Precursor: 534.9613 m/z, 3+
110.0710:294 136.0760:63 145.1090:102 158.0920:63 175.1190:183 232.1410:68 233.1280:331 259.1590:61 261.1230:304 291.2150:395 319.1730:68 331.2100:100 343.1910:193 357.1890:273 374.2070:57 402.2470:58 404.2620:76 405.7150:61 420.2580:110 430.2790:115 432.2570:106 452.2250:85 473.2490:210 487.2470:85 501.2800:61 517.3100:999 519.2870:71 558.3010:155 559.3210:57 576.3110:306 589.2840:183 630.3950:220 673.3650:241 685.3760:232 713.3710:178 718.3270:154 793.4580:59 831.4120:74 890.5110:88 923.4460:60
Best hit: (+144.10)-SSISGHPYLPEK(+144.10) 99%
Formula: C67[13C]6H115N17[15N]2O21
Monoisotopic mass: 1601.8657 Da
Error: -2.3 ppm
Matched intensity: 74%
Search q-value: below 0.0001
From protein: Sperm microtubule inner protein 6 (SPMIP6, Q2MH31)
Residues: 75-86
Organism: Mus musculus
Observed mass: 1601.862 Da
Matched peaks:
imm. H 110.0710
imm. Y 136.0760
intact tag 145.1090
b1 232.1410
internal PY-CO 233.1280
y3²⁺ 259.1590
internal PY 261.1230
y1 291.2150
b2 319.1730
b6²⁺ 357.1890
internal PYL 374.2070
y2-H2O 402.2470
a3 404.2620
b7²⁺ 405.7150
y2 420.2580
b3 432.2570
b8²⁺ 487.2470
b4-H2O 501.2800
y3 517.3100
b4 519.2870
b5-H2O 558.3010
b5 576.3110
y4 630.3950
a6 685.3760
b6 713.3710
y5 793.4580
y6 890.5110

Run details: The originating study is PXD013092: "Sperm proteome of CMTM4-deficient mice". Source species: Mus musculus. Conditions of this sample: material: sperm; itraq mix: Cmtm4 knockout and wild type. The proteins underwent trypsin digestion. The mass spectrometer used for acquisition was Q Exactive.